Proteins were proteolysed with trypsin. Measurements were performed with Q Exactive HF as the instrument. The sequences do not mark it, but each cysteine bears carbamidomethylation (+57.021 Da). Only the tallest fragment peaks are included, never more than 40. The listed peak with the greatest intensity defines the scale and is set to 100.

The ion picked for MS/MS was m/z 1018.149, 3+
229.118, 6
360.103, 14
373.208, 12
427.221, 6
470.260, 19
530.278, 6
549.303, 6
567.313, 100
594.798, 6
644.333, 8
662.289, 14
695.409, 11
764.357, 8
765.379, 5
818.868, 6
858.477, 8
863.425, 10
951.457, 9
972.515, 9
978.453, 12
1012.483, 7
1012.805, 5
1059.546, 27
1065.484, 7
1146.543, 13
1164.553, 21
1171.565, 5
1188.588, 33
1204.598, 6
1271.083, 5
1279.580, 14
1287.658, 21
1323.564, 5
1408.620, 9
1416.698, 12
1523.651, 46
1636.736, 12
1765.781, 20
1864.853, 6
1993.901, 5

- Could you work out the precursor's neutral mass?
  Evaluating 3 × (m/z − 1.00728) gives 3051.425 Da.

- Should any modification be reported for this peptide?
  Yes. Modification list: acetylation on the N-terminus.

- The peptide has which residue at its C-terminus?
  Lysine (K)

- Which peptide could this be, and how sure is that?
  - [Acetyl]-SAPTLDHVDSVDEDLEVESNYKPPPEK [confident, 99%]

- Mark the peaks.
  229.12,int(LD)
360.10,int(DED)
373.21,y3
427.22,int(PTLD)
470.26,y4
530.28,y9^2
549.30,y5-H2O
567.31,y5
594.80,y10^2
644.33,y11^2
695.41,y6
764.36,b7
818.87,b15^2
858.48,y7
863.43,b8
951.46,y25^3
972.52,y8
978.45,b9
1059.55,y9
1065.48,b10
1146.54,b11-H2O
1164.55,b11
1171.57,y10-NH3
1188.59,y10
1271.08,y22^2
1279.58,b12
1287.66,y11
1408.62,b13
1416.70,y12
1523.65,b14
1636.74,b15
1765.78,b16
1864.85,b17
1993.90,b18